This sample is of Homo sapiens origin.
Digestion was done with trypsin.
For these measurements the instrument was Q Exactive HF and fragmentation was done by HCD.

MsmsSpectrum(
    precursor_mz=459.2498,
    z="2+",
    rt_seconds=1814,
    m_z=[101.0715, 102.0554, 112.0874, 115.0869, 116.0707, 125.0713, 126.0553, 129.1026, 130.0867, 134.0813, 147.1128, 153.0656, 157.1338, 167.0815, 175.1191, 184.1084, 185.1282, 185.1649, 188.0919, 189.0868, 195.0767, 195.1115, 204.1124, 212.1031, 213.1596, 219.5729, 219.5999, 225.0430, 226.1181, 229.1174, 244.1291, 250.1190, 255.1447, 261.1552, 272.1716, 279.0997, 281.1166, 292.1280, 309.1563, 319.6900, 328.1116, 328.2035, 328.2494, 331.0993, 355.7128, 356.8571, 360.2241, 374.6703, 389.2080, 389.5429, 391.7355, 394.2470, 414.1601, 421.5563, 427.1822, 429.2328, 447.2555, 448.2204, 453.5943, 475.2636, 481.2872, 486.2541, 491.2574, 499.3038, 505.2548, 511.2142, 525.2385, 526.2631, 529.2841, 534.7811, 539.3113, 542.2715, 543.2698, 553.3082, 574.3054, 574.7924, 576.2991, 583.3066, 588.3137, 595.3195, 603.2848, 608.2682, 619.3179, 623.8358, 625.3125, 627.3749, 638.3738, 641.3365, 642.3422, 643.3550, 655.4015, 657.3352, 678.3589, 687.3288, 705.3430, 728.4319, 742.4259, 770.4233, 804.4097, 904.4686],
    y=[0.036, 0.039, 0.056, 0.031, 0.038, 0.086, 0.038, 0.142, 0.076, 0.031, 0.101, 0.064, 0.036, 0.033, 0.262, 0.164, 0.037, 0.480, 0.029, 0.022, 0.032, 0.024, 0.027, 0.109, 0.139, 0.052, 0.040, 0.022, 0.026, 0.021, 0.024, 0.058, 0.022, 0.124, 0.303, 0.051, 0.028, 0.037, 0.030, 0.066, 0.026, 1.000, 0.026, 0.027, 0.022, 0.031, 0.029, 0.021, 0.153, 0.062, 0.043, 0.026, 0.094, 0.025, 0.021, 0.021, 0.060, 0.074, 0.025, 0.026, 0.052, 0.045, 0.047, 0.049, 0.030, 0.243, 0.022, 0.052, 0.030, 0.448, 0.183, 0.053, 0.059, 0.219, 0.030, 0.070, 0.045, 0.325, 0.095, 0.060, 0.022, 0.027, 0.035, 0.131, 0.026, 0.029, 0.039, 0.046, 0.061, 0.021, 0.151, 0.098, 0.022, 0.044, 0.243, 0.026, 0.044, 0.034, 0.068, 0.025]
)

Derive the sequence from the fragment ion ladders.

Precursor m/z 459.2498 at 2+ works out to 916.485 Da neutral mass.

In the y series, reading runs from the C-terminus and begins at water plus a proton (19.018):
y1 147.1128: +128.0950 = K
y2 261.1552: +114.0424 = N
y3 360.2241: +99.0689 = V
y4 447.2555: +87.0314 = S
y5 576.2991: +129.0436 = E
y6 705.3430: +129.0439 = E
y7 804.4097: +99.0667 = V
Taking the last y ion from MH+ leaves 113.08 = L/I

We match the spectrum to LVEESVNK, calculated mass 916.487 Da. These steps cannot tell L from I.

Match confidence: almost certain
Marked peaks:
147.1128,y1 +K
261.1552,y2 +N
360.2241,y3 +V
447.2555,y4 +S
576.2991,y5 +E
705.3430,y6 +E
804.4097,y7 +V
213.1596,b2 +LV
129.1026,y1-H2O
130.0867,y1-NH3
244.1291,y2-NH3
687.3288,y6-H2O
185.1649,a2
102.0554,imm(E)